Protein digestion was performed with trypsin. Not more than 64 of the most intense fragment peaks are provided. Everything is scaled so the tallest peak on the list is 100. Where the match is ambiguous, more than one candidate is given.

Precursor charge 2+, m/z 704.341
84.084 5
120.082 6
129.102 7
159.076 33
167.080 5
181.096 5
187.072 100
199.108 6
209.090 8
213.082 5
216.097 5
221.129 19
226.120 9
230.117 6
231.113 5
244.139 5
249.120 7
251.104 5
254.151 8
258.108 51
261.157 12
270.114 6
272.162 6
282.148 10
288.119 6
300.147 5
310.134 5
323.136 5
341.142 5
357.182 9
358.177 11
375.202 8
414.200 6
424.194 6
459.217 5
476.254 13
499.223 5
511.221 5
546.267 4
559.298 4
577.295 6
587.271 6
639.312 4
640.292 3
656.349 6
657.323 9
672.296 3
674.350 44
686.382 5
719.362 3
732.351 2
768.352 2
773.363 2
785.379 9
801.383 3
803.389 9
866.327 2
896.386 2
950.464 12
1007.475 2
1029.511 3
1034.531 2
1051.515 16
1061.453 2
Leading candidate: DAAVTFEPTTNNK
Posterior probability: 0.99
Close rivals: none
Mods: none
Elemental formula: C60H94N16O23
Monoisotopic mass: 1406.6678 Da
Backbone bonds with an ion: 10 of 12
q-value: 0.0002
Measured neutral mass: 1406.667 Da
Residues whose order the peaks leave open: D1-A2, N12-K13
Annotation:
84.084 5 Imm-K-NH3
120.082 6 Imm-F
129.102 7 y1-H2O
159.076 33 a2
167.080 5 ?
181.096 5 int(PT-H2O)
187.072 100 b2
199.108 6 int(PT)
209.090 8 ?
213.082 5 ?
216.097 5 int(TN)
221.129 19 int(TF-CO)
226.120 9 ?
230.117 6 a3
231.113 5 int(TF-H2O)
244.139 5 ?
249.120 7 int(TF)
251.104 5 ?
254.151 8 int(AVT-H2O)
258.108 51 b3
261.157 12 y2
270.114 6 ?
272.162 6 int(AVT)
282.148 10 ?
288.119 6 ?
300.147 5 ?
310.134 5 ?
323.136 5 ?
341.142 5 ?
357.182 9 b4
358.177 11 y3-NH3
375.202 8 y3
414.200 6 int(PTTN)
424.194 6 ?
459.217 5 y4-NH3
476.254 13 y4
499.223 5 ?
511.221 5 ?
546.267 4 ?
559.298 4 y5-H2O
577.295 6 y5
587.271 6 b6-H2O
639.312 4 ?
640.292 3 ?
656.349 6 y6-H2O
657.323 9 y6-NH3
672.296 3 ?
674.350 44 y6
686.382 5 ?
719.362 3 ?
732.351 2 ?
768.352 2 ?
773.363 2 ?
785.379 9 y7-H2O
801.383 3 ?
803.389 9 y7
866.327 2 ?
896.386 2 ?
950.464 12 y8
1007.475 2 ?
1029.511 3 ?
1034.531 2 ?
1051.515 16 y9
1061.453 2 ?